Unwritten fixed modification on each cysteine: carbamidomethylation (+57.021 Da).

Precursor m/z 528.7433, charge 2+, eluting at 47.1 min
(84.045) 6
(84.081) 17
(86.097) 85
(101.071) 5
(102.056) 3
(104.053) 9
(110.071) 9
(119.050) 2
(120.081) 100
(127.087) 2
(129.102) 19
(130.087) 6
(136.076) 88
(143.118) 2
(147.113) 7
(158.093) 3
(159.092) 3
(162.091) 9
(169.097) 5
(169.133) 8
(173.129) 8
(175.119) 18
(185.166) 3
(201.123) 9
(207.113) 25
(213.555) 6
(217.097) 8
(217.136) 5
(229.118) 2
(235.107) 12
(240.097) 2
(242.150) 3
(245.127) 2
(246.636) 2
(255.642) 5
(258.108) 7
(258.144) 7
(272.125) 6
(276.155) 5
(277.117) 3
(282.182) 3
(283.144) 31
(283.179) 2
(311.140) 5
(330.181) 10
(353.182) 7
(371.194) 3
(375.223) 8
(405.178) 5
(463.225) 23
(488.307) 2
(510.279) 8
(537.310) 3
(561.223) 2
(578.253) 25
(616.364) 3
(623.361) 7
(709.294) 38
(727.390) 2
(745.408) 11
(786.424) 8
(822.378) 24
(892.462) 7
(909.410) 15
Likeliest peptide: FSLMDNSSR [confident, 99%]
PTMs: none
Matched intensity: 53%
Cleavages seen: 6 of 8
Measured neutral mass: 1055.472 Da
Order not shown by the fragments: N6-S8
Matched peaks: y1 at 175.119; y4 at 463.225; y5 at 578.253; y6 at 709.294; y7 at 822.378; y8 at 909.410; b2 at 235.107; y1-NH3 at 158.093; y2-NH3 at 245.127; y5-NH3 at 561.223; b2-H2O at 217.097; b3-H2O at 330.181; a2 at 207.113; int(SL-CO) at 173.129; int(SL) at 201.123; immonium L/I at 86.097; immonium M at 104.053; immonium F at 120.081
Probable second peptide in the scan: YFEQIVEK (2+), giving y1 at 147.113; y2 at 276.155; b2 at 311.140; y3 at 375.223; y4 at 488.307; y5 at 616.364; y6 at 745.408

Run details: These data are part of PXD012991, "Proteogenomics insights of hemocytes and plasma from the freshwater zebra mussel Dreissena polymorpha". The biological source of the sample is Dreissena polymorpha. Digestion protease: trypsin. Instrument for these spectra: Q Exactive.